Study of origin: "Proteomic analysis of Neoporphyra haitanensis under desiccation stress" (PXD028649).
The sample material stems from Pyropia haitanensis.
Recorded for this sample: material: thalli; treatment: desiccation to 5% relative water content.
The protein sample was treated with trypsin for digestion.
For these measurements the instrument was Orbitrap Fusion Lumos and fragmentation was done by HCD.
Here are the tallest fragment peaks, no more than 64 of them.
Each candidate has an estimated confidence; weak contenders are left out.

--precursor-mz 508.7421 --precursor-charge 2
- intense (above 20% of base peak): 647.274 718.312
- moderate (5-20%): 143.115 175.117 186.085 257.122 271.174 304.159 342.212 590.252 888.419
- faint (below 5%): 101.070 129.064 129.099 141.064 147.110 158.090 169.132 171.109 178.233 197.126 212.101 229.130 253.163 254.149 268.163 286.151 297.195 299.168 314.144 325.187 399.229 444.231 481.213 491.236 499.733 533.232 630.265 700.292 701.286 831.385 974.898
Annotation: 175.117 [y1]; 304.159 [y2]; 533.232 [y4]; 590.252 [y5]; 647.274 [y6]; 718.312 [y7]; 831.385 [y8]; 888.419 [y9]; 129.064 [b2]; 186.085 [b3]; 299.168 [b4]; 286.151 [y2-18]; 700.292 [y7-18]; 701.286 [y7-17]; 101.070 [a2]; 158.090 [a3]; 271.174 [a4]; 499.733 [prec-18^2]; 143.115 [internal GI-28]; 171.109 [internal GI]
Possible sequences:
  GAGIAGGNDER | 99%
Calculated mass: 1015.4683 Da
Share of listed intensity explained: 83%
Cleavages seen: 8 of 10
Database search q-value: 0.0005
Order taken from the database: G1-A2, N8-D9